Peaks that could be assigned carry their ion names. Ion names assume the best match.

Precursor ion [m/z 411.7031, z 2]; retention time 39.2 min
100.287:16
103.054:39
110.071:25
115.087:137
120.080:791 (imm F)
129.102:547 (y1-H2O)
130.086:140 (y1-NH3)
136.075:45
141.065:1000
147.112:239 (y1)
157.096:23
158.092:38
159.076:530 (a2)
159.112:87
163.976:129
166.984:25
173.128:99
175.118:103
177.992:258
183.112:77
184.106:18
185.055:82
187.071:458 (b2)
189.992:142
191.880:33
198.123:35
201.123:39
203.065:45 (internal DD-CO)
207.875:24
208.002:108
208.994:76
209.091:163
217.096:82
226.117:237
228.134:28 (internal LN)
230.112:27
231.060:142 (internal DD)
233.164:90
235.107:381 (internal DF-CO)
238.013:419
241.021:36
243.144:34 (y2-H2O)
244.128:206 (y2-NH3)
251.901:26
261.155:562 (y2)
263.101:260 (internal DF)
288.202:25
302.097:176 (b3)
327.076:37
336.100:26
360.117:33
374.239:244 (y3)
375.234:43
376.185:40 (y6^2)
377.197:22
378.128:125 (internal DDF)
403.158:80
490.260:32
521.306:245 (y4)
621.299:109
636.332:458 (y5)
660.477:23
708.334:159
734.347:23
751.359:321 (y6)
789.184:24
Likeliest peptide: ADDFLNK (high, 99%)
Chemical formula: C36H55N9O13 | Precursor mass error: -0.3 ppm | Share of listed intensity explained: 58% | Precursor neutral mass: 821.392 Da

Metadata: Taxonomy: Brugia malayi. The protease here was trypsin. Precursors were fragmented using HCD; instrument: Q Exactive.